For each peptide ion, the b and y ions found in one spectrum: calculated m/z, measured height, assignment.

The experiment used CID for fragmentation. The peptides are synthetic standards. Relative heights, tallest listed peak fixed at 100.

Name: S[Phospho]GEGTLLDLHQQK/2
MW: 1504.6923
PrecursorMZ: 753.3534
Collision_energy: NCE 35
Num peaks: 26
275.171 6 y2
354.070 5 b3
384.704 17 y6++
403.230 16 y3
441.246 2 y7++
497.788 3 y8++
512.139 4 b5
540.289 45 y4
548.311 8 y9++
576.822 100 y10++
625.223 3 b6
641.344 23 y11++
653.373 67 y5
669.854 78 y12++
680.301 1 b12++
738.307 6 b7
768.400 71 y6
853.334 13 b8
881.484 58 y7
966.418 1 b9
994.568 30 y8
1095.616 7 y9
1103.477 15 b10
1152.637 18 y10
1231.535 8 b11
1359.594 10 b12

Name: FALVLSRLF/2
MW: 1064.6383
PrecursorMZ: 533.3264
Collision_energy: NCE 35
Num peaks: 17
166.086 22 y1
219.113 11 b2
279.170 11 y2
332.197 22 b3
394.245 33 b7++
424.274 22 y7++
431.265 56 b4
435.271 33 y3
450.787 78 b8++
459.792 11 y8++
522.303 56 y4
544.349 22 b5
635.388 100 y5
734.456 33 y6
787.482 44 b7
847.540 22 y7
900.567 89 b8

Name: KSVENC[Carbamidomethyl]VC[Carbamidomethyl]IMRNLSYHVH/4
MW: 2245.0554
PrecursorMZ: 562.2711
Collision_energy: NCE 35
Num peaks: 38
255.145 1 y2
279.648 2 b5++
315.203 1 b3
359.663 8 b6++
378.195 1 y6++
386.194 4 y9+++
392.204 2 y3
409.197 3 b7++
423.889 2 y10+++
444.245 2 b4
477.232 10 y11+++
489.213 2 b8++
497.900 2 b12+++
510.255 3 y12+++
513.267 3 y8++
535.595 4 b13+++
545.755 2 b9++
555.267 3 y4
578.788 14 y9++
601.613 2 y14+++
635.330 25 y10++
642.299 7 y5
644.627 1 y15+++
664.646 2 b16+++
689.325 1 b11++
697.669 4 b17+++
706.661 18 y17+++
715.345 100 y11++
718.319 14 b6
746.347 9 b12++
764.879 12 y12++
802.889 4 b13++
817.387 5 b7
844.895 1 y13++
846.405 2 b14++
901.916 2 y14++
966.437 2 y15++
977.418 1 b8